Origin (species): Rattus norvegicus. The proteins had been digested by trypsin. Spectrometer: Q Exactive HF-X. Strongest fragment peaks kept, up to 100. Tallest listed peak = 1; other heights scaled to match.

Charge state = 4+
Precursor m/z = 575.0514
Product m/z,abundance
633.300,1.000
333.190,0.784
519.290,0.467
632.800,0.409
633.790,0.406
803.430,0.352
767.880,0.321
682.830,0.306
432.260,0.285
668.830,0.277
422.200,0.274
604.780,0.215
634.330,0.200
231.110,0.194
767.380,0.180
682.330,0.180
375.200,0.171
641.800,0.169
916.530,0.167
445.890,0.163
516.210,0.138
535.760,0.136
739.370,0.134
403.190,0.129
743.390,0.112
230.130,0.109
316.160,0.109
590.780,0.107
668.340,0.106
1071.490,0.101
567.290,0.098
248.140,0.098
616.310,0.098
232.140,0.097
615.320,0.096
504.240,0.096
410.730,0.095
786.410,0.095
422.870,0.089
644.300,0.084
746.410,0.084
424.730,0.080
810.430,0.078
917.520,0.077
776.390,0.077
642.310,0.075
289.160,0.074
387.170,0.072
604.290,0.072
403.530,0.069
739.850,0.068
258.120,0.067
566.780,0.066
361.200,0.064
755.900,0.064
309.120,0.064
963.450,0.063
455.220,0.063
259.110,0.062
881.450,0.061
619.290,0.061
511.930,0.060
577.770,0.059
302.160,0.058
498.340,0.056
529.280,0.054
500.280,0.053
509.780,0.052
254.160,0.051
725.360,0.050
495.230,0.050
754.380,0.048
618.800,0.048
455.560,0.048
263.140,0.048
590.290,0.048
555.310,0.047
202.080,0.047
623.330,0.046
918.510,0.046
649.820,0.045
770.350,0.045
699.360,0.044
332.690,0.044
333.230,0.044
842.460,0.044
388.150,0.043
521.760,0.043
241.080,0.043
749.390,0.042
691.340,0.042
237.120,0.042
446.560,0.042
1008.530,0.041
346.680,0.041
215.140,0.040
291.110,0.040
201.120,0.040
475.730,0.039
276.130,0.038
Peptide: QFEEPRPGFHGVLGINSVTGR (near certain)
Chemical formula: C102H157N31O30; Precursor mass error: +2.3 ppm; Intensity explained: 57%; Bond coverage: 10 of 20; From protein: Anoctamin (Ano10, A0ABK0LE79); Position in protein: 436-456; Species: Rattus norvegicus; Precursor neutral mass: 2296.176 Da
Matched peaks: 232.140 [y2], 333.190 [y3], 432.260 [y4], 519.290 [y5], 746.410 [y7], 803.430 [y8], 916.530 [y9], 755.900 [y15^2], 276.130 [b2], 641.800 [b11^2], 691.340 [b12^2], 776.390 [b14^2], 316.160 [y3-NH3], 615.320 [y6-H2O], 616.310 [y6-NH3], 786.410 [y8-NH3], 258.120 [b2-H2O], 259.110 [b2-NH3], 387.170 [b3-H2O], 388.150 [b3-NH3], 516.210 [b4-H2O], 770.350 [b6-NH3], 1071.490 [b9-NH3], 535.760 [b9-H2O^2], 604.290 [b10-H2O^2], 604.780 [b10-NH3^2], 632.800 [b11-H2O^2], 633.300 [b11-NH3^2], 682.330 [b12-H2O^2], 682.830 [b12-NH3^2], 739.370 [b13-NH3^2], 767.380 [b14-H2O^2], 767.880 [b14-NH3^2], 881.450 [b16-NH3^2], 248.140 [a2], 202.080 [int NS], 254.160 [int PR]